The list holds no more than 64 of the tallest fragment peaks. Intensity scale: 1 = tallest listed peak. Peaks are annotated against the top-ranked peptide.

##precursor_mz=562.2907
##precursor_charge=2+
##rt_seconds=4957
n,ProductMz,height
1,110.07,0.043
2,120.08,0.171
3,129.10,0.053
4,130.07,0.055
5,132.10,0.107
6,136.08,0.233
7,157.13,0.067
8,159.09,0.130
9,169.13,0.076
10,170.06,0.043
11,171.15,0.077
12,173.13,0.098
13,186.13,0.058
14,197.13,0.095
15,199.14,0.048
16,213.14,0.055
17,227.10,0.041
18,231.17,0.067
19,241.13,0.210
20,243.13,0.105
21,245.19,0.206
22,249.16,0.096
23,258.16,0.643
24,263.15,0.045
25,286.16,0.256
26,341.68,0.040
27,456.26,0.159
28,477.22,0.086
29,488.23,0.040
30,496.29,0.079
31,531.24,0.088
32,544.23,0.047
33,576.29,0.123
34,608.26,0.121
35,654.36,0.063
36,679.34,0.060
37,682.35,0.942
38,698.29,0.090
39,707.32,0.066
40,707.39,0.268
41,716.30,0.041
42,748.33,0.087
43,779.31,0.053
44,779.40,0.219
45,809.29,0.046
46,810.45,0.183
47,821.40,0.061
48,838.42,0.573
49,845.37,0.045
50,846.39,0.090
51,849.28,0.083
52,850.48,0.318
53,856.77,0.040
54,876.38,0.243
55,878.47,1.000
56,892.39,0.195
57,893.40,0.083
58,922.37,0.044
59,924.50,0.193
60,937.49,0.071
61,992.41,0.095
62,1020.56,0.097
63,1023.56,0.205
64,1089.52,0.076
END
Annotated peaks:
132.10: y1 +L
231.17: y2 +V
496.29: y4 +HQ
707.39: y6 +PN
838.42: y7 +M
937.49: y8 +V
286.16: b2 +WV
893.40: b7
821.40: y7-NH3
748.33: b6-NH3
876.38: b7-NH3
488.23: b8-NH3^2
258.16: a2
477.22: internal-PNHQ
576.29: internal-PNHQV
110.07: immonium H
159.09: immonium W
Sequence: WVMPNHQVL
Conf.: 0.99
PTMs: none
Precursor mass error: +2.1 ppm
Bond coverage: 6 of 8
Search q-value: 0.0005
Neutral mass: 1122.567 Da
Likely also present: REAVPEPVLL (2+, m/z 561.83): y2 245.19, b4 456.26, b6 682.35, b7 779.40, b8 878.47

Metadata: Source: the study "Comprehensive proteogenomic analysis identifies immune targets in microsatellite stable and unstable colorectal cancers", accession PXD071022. The sample material stems from Homo sapiens. Conditions of this sample: material: primary tumor tissue (colon); clinical group: colorectal adenocarcinoma; extract: HLA class I peptides (W6/32 immunoprecipitation). Digestion: none; peptides measured without protease treatment. The instrument was Orbitrap Ascend.